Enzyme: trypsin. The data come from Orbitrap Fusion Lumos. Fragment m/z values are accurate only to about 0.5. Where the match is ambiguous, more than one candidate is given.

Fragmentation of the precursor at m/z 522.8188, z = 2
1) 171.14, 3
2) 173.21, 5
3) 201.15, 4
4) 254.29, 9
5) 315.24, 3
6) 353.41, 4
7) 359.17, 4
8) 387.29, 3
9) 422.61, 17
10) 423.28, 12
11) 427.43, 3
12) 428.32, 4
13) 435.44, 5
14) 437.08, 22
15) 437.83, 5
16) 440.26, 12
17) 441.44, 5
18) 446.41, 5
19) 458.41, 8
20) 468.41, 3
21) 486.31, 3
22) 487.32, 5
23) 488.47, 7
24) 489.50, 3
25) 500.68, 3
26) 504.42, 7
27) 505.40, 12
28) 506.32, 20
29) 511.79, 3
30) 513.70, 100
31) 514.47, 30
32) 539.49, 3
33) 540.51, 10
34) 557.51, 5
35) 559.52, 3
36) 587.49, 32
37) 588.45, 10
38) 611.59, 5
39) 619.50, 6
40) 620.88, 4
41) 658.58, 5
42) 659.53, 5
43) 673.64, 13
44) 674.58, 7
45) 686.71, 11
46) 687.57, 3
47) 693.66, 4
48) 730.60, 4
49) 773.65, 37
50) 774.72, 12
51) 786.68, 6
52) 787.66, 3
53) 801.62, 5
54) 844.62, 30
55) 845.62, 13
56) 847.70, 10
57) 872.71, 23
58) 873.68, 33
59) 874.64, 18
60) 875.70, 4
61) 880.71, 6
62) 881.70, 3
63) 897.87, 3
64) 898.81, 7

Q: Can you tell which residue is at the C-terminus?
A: Lysine, i.e. K.

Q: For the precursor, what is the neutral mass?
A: 1043.623 Da, the result of (m/z minus 1.00728) times 2.

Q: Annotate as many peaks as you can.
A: 488.47: y4 | 587.49: y5 | 686.71: y6 | 773.65: y7 | 872.71: y8 | 437.08: y8^2 | 173.21: b2 | 458.41: b5 | 557.51: b6 | 898.81: b9 | 254.29: b3-H2O | 539.49: b6-H2O | 880.71: b9-H2O | 513.70: p-H2O^2 | 489.50: y4 isotope | 588.45: y5 isotope | 687.57: y6 isotope | 774.72: y7 isotope | 881.70: b9-H2O isotope

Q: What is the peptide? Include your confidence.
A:
  ATVSVVDLLK, firm

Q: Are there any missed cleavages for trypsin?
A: No.

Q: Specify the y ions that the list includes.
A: y4, y5, y6, y7 and y8.

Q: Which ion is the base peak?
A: The peak at m/z 513.70 is the ion p-H2O^2, which here means the whole peptide after loss of water.